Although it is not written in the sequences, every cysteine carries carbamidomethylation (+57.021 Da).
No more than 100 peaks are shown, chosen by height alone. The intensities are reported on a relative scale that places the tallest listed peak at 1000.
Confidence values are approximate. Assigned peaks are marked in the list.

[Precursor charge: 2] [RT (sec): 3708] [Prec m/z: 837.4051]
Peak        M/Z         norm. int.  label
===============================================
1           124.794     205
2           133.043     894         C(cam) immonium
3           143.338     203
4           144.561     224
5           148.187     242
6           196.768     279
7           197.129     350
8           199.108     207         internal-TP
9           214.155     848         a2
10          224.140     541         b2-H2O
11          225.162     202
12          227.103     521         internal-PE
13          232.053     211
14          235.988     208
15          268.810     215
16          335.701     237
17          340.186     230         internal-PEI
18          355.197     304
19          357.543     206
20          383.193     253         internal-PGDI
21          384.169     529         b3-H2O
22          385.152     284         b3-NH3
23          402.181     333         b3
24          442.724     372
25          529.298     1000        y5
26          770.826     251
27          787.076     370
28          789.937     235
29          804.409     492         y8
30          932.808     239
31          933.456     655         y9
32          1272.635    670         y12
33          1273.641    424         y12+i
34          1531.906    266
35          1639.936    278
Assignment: QICPEIESSTPGDIK (confidence 0.90)
PTMs: only the fixed ones | Precursor error: -1.3 ppm | Matched intensity: 61% | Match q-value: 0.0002 | Neutral mass: 1672.796 Da | Residues the ladder does not order: Q1-C3, P4-I6, S8-T10, P11-K15

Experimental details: The material is from Dicentrarchus labrax. Liver protein extracted in urea/thiourea/CHAPS, 2-D cleanup, SP3 preparation, Trypsin/LysC digestion; nanoLC on 50 cm C18 EASY-Spray column coupled to Q Exactive, positive DDA top-10 HCD; TOP3 precursor-intensity label-free quantification. Sample details: material: liver; time: 85 days of feeding. The proteins underwent trypsin digestion. Instrument: Q Exactive.